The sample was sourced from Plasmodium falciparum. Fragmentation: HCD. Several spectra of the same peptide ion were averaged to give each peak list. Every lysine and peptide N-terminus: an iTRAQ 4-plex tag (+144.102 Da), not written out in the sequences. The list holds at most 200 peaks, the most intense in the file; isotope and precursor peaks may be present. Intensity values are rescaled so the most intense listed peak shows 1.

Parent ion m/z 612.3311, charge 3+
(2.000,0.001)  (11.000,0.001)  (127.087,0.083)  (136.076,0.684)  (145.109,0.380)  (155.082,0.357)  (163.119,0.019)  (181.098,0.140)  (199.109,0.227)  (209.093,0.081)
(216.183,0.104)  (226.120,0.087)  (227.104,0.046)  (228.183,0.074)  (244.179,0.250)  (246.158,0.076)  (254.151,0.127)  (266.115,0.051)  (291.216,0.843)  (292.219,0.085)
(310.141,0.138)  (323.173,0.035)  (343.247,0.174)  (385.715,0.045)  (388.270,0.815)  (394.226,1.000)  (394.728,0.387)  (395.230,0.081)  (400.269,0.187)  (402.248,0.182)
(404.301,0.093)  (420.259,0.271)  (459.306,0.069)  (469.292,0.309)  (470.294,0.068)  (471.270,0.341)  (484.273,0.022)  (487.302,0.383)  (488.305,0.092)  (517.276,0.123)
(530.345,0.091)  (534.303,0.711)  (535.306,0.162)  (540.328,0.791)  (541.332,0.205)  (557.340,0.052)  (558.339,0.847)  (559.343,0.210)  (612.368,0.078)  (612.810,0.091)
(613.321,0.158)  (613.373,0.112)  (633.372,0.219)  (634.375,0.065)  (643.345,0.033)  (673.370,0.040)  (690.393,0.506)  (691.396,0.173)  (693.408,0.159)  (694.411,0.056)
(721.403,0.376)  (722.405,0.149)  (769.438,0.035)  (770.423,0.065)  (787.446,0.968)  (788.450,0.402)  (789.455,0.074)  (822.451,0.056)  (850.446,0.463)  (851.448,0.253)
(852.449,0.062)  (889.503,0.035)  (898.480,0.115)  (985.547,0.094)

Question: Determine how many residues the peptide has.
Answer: 15 residues.

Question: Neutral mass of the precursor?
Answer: That works out to 1833.971 Da: (m/z − 1.00728) × 3.

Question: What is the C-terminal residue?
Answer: K, lysine.

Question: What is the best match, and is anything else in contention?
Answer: VVGSAYEPTPGVNEK
Estimated confidence: 99%
Alternatives: -

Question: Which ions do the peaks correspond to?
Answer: PG-CO internal 127.087 | imm(Y) 136.076 | cleaved tag 145.109 | PG internal 155.082 | PT-H2O internal 181.098 | PT internal 199.109 | EP-H2O internal 209.093 | a1 216.183 | EP internal 227.104 | b1 244.179 | PGV internal 254.151 | y1 291.216 | y1 M+1 292.219 | b2 343.247 | y6-NH3^2 385.715 | y6^2 394.226 | y6^2 M+1 394.728 | y6^2 M+2 395.230 | b3 400.269 | y2-H2O 402.248 | y2 420.259 | a4 459.306 | b4-H2O 469.292 | b4-H2O M+1 470.294 | y8-H2O^2 484.273 | b4 487.302 | b4 M+1 488.305 | y3-NH3 517.276 | a5 530.345 | y3 534.303 | y3 M+1 535.306 | b5-H2O 540.328 | b5-H2O M+1 541.332 | b5 558.339 | b5 M+1 559.343 | y4 633.372 | y4 M+1 634.375 | y5-NH3 673.370 | y5 690.393 | y5 M+1 691.396 | a6 693.408 | a6 M+1 694.411 | b6 721.403 | b6 M+1 722.405 | y6-H2O 769.438 | y6-NH3 770.423 | y6 787.446 | y6 M+1 788.450 | y6 M+2 789.455 | a7 822.451 | b7 850.446 | b7 M+1 851.448 | b7 M+2 852.449 | y8 985.547

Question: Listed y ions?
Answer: y1, y2, y3, y4, y5, y6 and y8.

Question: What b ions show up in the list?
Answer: b1, b2, b3, b4, b5, b6 and b7.

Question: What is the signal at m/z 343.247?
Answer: m/z 343.247 represents b2, namely the first 2 residues (VV), charge 1+.